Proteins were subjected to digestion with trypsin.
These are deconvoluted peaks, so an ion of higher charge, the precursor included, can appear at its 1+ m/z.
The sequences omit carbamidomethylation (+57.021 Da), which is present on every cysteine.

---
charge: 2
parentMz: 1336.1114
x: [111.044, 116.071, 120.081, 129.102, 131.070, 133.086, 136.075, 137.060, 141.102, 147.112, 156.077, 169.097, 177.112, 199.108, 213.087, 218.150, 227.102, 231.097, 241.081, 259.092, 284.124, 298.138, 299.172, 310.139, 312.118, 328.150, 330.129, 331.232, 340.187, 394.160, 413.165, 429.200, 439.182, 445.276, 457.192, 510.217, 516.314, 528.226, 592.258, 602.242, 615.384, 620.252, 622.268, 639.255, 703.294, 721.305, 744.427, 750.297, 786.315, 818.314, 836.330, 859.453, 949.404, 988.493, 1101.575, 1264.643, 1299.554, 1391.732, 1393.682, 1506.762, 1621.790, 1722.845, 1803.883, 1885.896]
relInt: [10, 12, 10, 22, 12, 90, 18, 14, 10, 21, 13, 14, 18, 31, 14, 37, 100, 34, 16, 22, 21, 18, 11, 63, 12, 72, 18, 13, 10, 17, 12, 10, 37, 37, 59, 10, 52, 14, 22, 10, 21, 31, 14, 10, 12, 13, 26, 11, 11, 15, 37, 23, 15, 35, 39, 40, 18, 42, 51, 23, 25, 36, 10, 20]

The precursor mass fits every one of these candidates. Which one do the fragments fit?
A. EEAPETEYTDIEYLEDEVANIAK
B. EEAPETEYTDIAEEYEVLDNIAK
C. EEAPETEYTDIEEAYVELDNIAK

It is A, EEAPETEYTDIEYLEDEVANIAK.

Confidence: high, 99%
Explained peaks: [(147.112, "y1 +K"), (218.150, "y2 +A"), (331.232, "y3 +I"), (445.276, "y4 +N"), (516.314, "y5 +A"), (615.384, "y6 +V"), (744.427, "y7 +E"), (859.453, "y8 +D"), (988.493, "y9 +E"), (1101.575, "y10 +L"), (1264.643, "y11 +Y"), (1393.682, "y12 +E"), (1506.762, "y13 +I"), (1621.790, "y14 +D"), (1722.845, "y15 +T"), (1885.896, "y16 +Y"), (259.092, "b2 +EE"), (330.129, "b3 +A"), (786.315, "b7"), (129.102, "y1-H2O"), (241.081, "b2-H2O"), (312.118, "b3-H2O"), (639.255, "b6-H2O"), (231.097, "a2"), (298.138, "EAP internal"), (299.172, "ANI internal"), (310.139, "PET-H2O internal"), (328.150, "PET internal"), (394.160, "TEY internal"), (457.192, "PETE internal"), (620.252, "PETEY internal"), (721.305, "PETEYT internal"), (136.075, "immonium Y")]